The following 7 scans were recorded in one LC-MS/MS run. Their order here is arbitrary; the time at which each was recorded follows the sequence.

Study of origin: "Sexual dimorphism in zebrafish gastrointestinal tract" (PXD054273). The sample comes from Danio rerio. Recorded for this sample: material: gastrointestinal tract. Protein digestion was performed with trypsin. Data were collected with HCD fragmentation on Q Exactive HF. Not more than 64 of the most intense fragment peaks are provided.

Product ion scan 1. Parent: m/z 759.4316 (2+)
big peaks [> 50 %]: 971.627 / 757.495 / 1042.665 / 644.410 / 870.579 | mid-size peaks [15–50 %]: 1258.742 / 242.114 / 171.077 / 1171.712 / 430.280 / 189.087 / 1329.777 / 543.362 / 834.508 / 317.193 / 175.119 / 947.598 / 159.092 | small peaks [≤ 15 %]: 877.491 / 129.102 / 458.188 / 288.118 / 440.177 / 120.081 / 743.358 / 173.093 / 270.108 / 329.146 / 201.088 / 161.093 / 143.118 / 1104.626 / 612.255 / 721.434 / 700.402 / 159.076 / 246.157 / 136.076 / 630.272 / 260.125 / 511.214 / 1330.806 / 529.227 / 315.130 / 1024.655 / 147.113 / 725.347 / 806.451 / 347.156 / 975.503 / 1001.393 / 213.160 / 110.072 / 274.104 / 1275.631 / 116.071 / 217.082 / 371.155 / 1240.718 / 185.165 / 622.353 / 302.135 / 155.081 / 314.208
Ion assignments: 175.119 y1 +R, 246.157 y2 +A, 317.193 y3 +A, 430.280 y4 +L, 543.362 y5 +L, 644.410 y6 +T, 757.495 y7 +I, 870.579 y8 +L, 971.627 y9 +T, 1042.665 y10 +A, 1171.712 y11 +E, 1258.742 y12 +S, 1329.777 y13 +A, 189.087 b2 +ST, 260.125 b3 +A, 347.156 b4 +S, 975.503 b10, 1024.655 y10-H2O, 1240.718 y12-H2O, 171.077 b2-H2O, 242.114 b3-H2O, 329.146 b4-H2O, 458.188 b5-H2O, 529.227 b6-H2O, 630.272 b7-H2O, 743.358 b8-H2O, 161.093 a2, 155.081 int. TA-H2O, 159.076 int. AS, 173.093 int. TA, 201.088 int. EA, 217.082 int. SE, 270.108 int. ASE-H2O, 288.118 int. ASE, 302.135 int. EAT
Ranking:
1) STASEATLITLLAAR (confident, 99%)
Elution time: 72.3 minutes

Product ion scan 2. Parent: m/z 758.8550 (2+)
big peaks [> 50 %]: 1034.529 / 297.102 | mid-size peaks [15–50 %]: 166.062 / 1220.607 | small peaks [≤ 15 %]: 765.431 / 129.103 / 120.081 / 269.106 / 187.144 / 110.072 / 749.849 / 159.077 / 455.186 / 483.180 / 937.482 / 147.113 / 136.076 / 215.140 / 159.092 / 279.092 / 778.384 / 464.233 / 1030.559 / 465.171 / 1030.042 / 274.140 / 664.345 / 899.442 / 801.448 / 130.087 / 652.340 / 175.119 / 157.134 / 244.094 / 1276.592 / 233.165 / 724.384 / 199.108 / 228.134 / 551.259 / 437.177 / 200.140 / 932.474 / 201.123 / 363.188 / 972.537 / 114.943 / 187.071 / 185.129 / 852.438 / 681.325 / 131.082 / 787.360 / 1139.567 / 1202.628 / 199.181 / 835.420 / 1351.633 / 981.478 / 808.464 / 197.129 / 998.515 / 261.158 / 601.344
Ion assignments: 175.119 y1 +R, 652.340 y6, 765.431 y7 +L, 937.482 y9 +GD, 1034.529 y10 +P, 1220.607 y11 +W, 1351.633 y12 +M, 166.062 b1 +(fo)-H, 297.102 b2 +M, 483.180 b3 +W, 279.092 b2-H2O, 465.171 b3-H2O, 269.106 a2, 455.186 a3, 749.849 precursor-H2O(2+), 131.082 int. SA-CO, 159.077 int. SA, 201.123 int. LS, 110.072 imm H, 136.076 imm Y, 159.092 imm W
Ranking:
1) (fo)-HMWPGDLSAVYGR (fairly confident, 85%)
Elution time: 70.3 minutes

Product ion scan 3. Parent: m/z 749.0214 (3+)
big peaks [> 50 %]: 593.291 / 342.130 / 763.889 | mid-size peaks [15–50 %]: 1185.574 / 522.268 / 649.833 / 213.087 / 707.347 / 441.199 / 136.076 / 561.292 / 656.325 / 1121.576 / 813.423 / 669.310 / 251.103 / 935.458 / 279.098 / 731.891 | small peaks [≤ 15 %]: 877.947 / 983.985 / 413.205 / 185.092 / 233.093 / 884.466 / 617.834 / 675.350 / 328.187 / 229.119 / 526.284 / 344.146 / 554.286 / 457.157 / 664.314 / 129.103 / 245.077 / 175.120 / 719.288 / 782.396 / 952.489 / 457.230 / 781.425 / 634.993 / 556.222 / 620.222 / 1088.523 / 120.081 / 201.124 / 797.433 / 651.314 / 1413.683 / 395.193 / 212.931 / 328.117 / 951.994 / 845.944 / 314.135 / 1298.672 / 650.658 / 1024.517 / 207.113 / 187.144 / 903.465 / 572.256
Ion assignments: 175.120 y1 +R, 522.268 y4 +PSY, 797.433 y6 +FK, 884.466 y7 +S, 1088.523 y9 +GM(ox), 1185.574 y10 +P, 593.291 y10(2+), 649.833 y11(2+) +L, 1413.683 y12 +D, 707.347 y12(2+), 763.889 y13(2+) +L, 813.423 y14(2+) +V, 877.947 y15(2+) +E, 935.458 y16(2+) +D, 983.985 y17(2+) +P, 656.325 y17(3+), 279.098 b2 +YD, 620.222 b5 +PDE, 719.288 b6 +V, 1024.517 y9-CH4SO, 1121.576 y10-CH4SO, 561.292 y10-CH4SO(2+), 617.834 y11-CH4SO(2+), 675.350 y12-CH4SO(2+), 731.891 y13-CH4SO(2+), 781.425 y14-CH4SO(2+), 845.944 y15-CH4SO(2+), 903.465 y16-CH4SO(2+), 251.103 a2, 185.092 int. PS, 201.124 int. EV-CO, 213.087 int. DP, 229.119 int. EV, 245.077 int. DE, 328.117 int. DPD, 328.187 int. VLD, 342.130 int. PDE, 344.146 int. DEV, 441.199 int. PDEV, 457.157 int. DPDE, 457.230 int. DEVL, 554.286 int. PDEVL, 664.314 int. PGM(ox)SFK, 669.310 int. PDEVLD, 120.081 imm F, 136.076 imm Y
Ranking:
1) YDPDEVLDLPGM(ox)SFKPSYR (fairly confident, 90%)
2) YDPDEVLDLP(ox)GMSFKPSYR (doubtful, 10%)
Elution time: 69.6 minutes

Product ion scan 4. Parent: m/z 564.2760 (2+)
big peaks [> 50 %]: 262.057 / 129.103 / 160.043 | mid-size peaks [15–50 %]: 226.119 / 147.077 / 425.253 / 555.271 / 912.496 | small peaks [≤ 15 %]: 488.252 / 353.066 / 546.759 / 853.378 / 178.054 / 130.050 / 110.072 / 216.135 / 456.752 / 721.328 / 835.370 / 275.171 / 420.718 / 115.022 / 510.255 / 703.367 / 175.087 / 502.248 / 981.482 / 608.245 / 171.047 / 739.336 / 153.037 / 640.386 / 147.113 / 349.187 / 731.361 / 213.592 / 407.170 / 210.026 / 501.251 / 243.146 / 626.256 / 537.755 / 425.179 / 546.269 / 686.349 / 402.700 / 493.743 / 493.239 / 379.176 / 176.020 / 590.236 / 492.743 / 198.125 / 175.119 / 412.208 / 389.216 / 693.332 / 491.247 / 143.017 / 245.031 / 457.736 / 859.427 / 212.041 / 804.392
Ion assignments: 147.077 y1 +Q, 275.171 y2 +K, 389.216 y3 +N, 703.367 y7, 420.718 y8(2+) +H, 425.179 b4, 626.256 b7 +GGS, 739.336 b8 +L, 853.378 b9 +N, 981.482 b10 +K, 491.247 b10(2+), 130.050 y1-NH3, 686.349 y7-NH3, 412.208 y8-NH3(2+), 407.170 b4-H2O, 608.245 b7-H2O, 721.328 b8-H2O, 835.370 b9-H2O, 555.271 precursor-H2O(2+), 110.072 imm H
Ranking:
1) EGTHGGSLNKQ (confident, 99%)
Elution time: 5.6 minutes

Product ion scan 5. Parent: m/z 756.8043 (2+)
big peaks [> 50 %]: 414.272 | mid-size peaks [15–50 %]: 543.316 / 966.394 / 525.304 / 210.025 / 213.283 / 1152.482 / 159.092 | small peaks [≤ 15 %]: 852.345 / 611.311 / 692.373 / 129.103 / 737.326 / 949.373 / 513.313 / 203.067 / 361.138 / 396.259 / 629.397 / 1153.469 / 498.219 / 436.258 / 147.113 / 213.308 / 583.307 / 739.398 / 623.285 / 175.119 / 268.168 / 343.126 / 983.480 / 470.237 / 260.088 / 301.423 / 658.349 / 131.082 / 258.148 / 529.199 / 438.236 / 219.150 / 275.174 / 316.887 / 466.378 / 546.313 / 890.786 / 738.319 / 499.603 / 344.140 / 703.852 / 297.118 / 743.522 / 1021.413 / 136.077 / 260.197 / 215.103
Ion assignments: 147.113 y1 +K, 275.174 y2 +Q, 623.285 y5 +SC(cam)T, 737.326 y6 +N, 852.345 y7 +D, 966.394 y8 +N, 1152.482 y9 +W, 203.067 b2 +SD, 260.088 b3 +G, 361.138 b4 +T, 129.103 y1-H2O, 258.148 y2-NH3, 949.373 y8-NH3, 343.126 b4-H2O, 529.199 b5-H2O, 159.092 imm W
Ranking:
1) SDGTWNDNSC(cam)TQK (confident, 99%)
Elution time: 11.1 minutes

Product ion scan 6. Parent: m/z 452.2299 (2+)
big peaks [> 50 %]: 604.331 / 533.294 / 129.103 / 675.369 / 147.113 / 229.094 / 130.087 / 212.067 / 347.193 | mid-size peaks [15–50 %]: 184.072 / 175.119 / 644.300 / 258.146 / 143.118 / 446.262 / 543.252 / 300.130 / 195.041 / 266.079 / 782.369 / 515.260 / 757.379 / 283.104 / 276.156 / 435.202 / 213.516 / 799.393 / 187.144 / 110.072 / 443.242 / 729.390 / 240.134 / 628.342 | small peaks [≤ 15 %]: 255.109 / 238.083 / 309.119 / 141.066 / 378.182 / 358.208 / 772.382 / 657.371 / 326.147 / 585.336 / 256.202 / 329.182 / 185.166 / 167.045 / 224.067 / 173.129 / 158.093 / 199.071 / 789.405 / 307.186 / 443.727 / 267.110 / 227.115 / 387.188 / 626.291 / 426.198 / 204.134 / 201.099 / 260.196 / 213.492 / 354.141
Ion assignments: 147.113 y1 +K, 276.156 y2 +E, 347.193 y3 +A, 446.262 y4 +V, 533.294 y5 +S, 604.331 y6 +A, 675.369 y7 +A, 789.405 y8 +N, 229.094 b2 +NN, 300.130 b3 +A, 129.103 y1-H2O, 130.087 y1-NH3, 258.146 y2-H2O, 329.182 y3-H2O, 772.382 y8-NH3, 212.067 b2-NH3, 283.104 b3-NH3, 354.141 b4-NH3, 201.099 a2, 387.188 int. SVAE
Ranking:
1) NNAASVAEK (confident, 99%)
Elution time: 6.6 minutes

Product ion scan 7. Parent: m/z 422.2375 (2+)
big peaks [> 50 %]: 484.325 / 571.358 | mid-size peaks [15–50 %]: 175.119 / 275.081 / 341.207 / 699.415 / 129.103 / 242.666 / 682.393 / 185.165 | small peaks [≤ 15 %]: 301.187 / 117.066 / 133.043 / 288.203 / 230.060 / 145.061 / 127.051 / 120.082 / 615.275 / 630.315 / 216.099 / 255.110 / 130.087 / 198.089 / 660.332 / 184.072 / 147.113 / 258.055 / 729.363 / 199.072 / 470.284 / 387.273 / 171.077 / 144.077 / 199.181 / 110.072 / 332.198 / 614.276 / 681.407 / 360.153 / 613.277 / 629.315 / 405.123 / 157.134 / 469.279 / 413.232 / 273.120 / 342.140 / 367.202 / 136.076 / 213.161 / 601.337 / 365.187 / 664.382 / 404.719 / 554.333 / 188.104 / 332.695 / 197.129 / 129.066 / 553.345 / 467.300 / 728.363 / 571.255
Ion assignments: 175.119 y1 +R, 288.203 y2 +L, 387.273 y3 +V, 484.325 y4 +P, 242.666 y4(2+), 571.358 y5 +S, 699.415 y6 +Q, 145.061 b2 +GS, 273.120 b3 +Q, 360.153 b4 +S, 467.300 y4-NH3, 553.345 y5-H2O, 554.333 y5-NH3, 681.407 y6-H2O, 682.393 y6-NH3, 341.207 y6-H2O(2+), 127.051 b2-H2O, 255.110 b3-H2O, 342.140 b4-H2O, 117.066 a2, 413.232 precursor-H2O(2+), 185.165 int. VL-CO, 188.104 int. SQ-CO, 197.129 int. PV, 198.089 int. SQ-H2O, 213.161 int. VL, 216.099 int. SQ
Ranking:
1) GSQSPVLR (confident, 99%)
Elution time: 9.2 minutes